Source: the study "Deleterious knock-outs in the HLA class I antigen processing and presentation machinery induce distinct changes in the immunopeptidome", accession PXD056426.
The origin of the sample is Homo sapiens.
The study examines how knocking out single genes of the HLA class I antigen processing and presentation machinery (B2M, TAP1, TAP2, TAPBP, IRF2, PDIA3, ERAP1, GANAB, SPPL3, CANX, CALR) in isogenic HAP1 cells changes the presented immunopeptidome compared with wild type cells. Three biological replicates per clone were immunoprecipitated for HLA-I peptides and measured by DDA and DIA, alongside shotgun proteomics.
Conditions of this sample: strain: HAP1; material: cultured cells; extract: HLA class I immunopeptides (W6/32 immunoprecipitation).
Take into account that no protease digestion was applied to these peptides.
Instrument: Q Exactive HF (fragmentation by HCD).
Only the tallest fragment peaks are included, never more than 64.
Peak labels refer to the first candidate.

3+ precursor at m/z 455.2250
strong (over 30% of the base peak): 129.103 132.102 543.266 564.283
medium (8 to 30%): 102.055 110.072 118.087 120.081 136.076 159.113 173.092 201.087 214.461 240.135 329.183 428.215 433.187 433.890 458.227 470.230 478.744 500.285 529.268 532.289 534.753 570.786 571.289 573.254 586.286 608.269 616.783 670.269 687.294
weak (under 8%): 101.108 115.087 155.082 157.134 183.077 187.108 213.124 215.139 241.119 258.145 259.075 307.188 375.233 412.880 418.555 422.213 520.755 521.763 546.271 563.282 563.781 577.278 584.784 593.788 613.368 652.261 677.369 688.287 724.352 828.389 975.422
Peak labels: [(132.10, "y1"), (564.28, "y4"), (677.37, "y5"), (258.15, "b2"), (329.18, "b3"), (458.23, "b4"), (573.25, "b5"), (687.29, "b6"), (478.74, "b8^2"), (543.27, "b9^2"), (616.78, "b10^2"), (215.14, "y2-CH4SO"), (500.29, "y4-CH4SO"), (546.27, "y4-H2O"), (613.37, "y5-CH4SO"), (240.14, "b2-H2O"), (241.12, "b2-NH3"), (670.27, "b6-NH3"), (470.23, "b8-NH3^2"), (534.75, "b9-NH3^2"), (608.27, "b10-NH3^2"), (101.11, "a1"), (433.89, "p-CH4SO^3"), (433.19, "internal REM(+15.99)"), (102.06, "Imm-E")]
Interpretation: KEAEDNIREM(+15.99)L
Match probability: 0.99
Modifications: oxidation on M10
Molecular formula: C55H94N16O22S
Monoisotopic mass: 1362.6449 Da
From protein: Prefoldin subunit 1 (PFDN1, O60925)
Taxon: Homo sapiens